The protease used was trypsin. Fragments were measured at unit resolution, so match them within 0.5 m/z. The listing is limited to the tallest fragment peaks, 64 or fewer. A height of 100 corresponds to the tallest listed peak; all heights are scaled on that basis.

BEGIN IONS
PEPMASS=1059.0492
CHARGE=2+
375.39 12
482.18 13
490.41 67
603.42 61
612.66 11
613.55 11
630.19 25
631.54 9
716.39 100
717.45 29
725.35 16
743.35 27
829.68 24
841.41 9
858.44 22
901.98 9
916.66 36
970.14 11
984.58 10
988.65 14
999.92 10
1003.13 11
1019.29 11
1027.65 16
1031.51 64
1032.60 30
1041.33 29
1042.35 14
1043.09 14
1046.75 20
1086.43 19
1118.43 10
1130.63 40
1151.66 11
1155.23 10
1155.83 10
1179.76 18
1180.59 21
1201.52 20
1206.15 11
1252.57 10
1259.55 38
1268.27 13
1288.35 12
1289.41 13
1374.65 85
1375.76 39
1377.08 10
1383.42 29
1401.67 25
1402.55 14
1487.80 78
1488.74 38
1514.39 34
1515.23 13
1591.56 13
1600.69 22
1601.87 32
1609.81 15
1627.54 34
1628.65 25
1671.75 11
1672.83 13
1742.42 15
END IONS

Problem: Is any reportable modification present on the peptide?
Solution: No, there is none to report.

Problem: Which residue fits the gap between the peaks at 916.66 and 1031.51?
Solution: A gap of 114.85 fits aspartate (D), residue mass 115.03.

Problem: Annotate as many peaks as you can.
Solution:
375.39 → y_3 +EAR
490.41 → y_4 +D
603.42 → y_5 +I
716.39 → y_6 +L
829.68 → y_7 +I
916.66 → y_8 +S
1031.51 → y_9 +D
1130.63 → y_10 +V
1259.55 → y_11 +E
1374.65 → y_12 +D
1487.80 → y_13 +I
1600.69 → y_14 +I
1671.75 → y_15 +A
630.19 → b_6
743.35 → b_7 +I
858.44 → b_8 +D
1086.43 → b_10 +EV
1201.52 → b_11 +D
1401.67 → b_13 +SI
725.35 → b_7-H2O
841.41 → b_8-NH3
1609.81 → b_15-H2O
717.45 → y_6 isotope
1032.60 → y_9 isotope
1375.76 → y_12 isotope
1402.55 → b_13 isotope
1488.74 → y_13 isotope
1672.83 → y_15 isotope

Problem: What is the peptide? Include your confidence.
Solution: SPNFAIIDEVDSILIDEAR
Estimated confidence: 90%
Alternatives: none

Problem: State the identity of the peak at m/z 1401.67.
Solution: The identity of the m/z 1401.67 peak is b_13: the first 13 residues (SPNFAIIDEVDSI), charge 1+.

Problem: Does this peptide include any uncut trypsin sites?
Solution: There are none.

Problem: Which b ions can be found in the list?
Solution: b6, b7, b8, b10, b11 and b13.